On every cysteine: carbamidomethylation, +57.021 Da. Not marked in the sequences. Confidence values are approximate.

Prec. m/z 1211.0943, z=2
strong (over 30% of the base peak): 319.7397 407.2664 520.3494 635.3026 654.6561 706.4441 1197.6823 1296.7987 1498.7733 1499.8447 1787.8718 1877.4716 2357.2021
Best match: GVIDSYCQSDVLNTYWLFLK - high
Formula: C112H165N25O33S
Calculated mass: 2420.1722 Da
Precursor mass error: +0.7 ppm
Bonds covered: 5 of 19
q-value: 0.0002
Neutral mass: 2420.174 Da
Order not fixed by the main ion series: G1-Y6, C7-Q8, S9-V11, L12-W16, F18-K20
Peak annotations:
407.2664 → y3
520.3494 → y4
635.3026 → b6
1197.6823 → y9
1498.7733 → y12

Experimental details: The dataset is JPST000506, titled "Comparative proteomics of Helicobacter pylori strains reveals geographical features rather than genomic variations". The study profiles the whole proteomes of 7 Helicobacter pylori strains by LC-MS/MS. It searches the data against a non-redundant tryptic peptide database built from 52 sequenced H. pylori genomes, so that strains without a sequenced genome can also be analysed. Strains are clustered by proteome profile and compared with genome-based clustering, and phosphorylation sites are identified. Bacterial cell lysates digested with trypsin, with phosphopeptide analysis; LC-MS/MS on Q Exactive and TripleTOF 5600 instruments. Experimental condition: organism: Helicobacter pylori. Proteins were cut into peptides with trypsin.